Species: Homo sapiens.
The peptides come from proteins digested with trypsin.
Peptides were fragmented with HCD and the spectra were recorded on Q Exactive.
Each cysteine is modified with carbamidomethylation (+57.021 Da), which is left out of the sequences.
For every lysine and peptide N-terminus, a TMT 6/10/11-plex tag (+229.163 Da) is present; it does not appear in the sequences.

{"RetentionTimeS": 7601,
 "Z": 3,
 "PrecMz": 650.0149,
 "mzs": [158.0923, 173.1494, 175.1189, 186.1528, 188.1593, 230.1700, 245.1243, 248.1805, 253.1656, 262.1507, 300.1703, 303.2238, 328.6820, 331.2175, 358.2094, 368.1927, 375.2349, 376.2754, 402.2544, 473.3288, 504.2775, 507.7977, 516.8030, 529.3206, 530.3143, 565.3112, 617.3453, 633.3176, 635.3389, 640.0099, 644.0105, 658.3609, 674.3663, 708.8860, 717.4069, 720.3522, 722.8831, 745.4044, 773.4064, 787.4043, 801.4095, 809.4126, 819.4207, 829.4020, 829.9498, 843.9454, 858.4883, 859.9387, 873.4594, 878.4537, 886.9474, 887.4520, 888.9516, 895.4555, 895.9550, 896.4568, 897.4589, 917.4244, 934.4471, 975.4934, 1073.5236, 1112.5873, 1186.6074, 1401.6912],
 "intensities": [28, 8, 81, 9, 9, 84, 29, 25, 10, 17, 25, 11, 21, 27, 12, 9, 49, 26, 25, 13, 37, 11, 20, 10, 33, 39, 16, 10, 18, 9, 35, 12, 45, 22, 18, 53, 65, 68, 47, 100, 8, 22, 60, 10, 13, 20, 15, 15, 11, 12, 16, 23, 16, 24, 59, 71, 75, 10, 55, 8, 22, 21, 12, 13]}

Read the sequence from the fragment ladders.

Taking the precursor at m/z 650.0149 with its charge of 3+, we get a neutral mass of 1947.023 Da.

y-ion ladder, read starting at the C-terminus, from H2O plus a proton (19.018):
y1 175.1189: +156.1011 = R
y2 262.1507: +87.0318 = S
y3 375.2349: +113.0842 = L/I
y4 504.2775: +129.0426 = E
y5 633.3176: +129.0401 = E
y6 720.3522: +87.0346 = S
y7 819.4207: +99.0685 = V
y8 934.4471: +115.0264 = D
From: last y ion; to: whole peptide (MH+); difference: 1013.58 = a stretch that the mass alone does not identify

b series, read from the N-terminus, starting from a proton (1.007):
b1 331.2175: +330.2102 = T with the terminal +229.16
b2 402.2544: +71.0369 = A
b3 530.3143: +128.0599 = Q
b4 617.3453: +87.0310 = S
b5 674.3663: +57.0210 = G
b6 745.4044: +71.0381 = A
b7 858.4883: +113.0839 = L/I

Joining the ladders at b 858.4883 and y 934.4471: 156.10 = R

TAQSGALRDVSEELSR is the matched peptide, and its calculated mass is 1947.022 Da. Note that the steps do not separate L from I.

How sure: near certain, 99%
Fragment ions:
ion	m/z
y1-NH3	158.0923
y1	175.1189
intact tag	230.1700
y2-NH3	245.1243
y2	262.1507
a1	303.2238
b1	331.2175
y3-NH3	358.2094
y3	375.2349
b2	402.2544
y4	504.2775
b8²⁺	507.7977
b3	530.3143
b9²⁺	565.3112
b4	617.3453
y5	633.3176
precursor-H2O³⁺	644.0105
b11²⁺	658.3609
b5	674.3663
a6	717.4069
y6	720.3522
b12²⁺	722.8831
b6	745.4044
b13²⁺	787.4043
y7-H2O	801.4095
y15²⁺	809.4126
y7	819.4207
b14²⁺	843.9454
b7	858.4883
b15-H2O²⁺	878.4537
y8-NH3	917.4244
y8	934.4471
y9-NH3	1073.5236
b9-NH3	1112.5873
y10-NH3	1186.6074
y13-NH3	1401.6912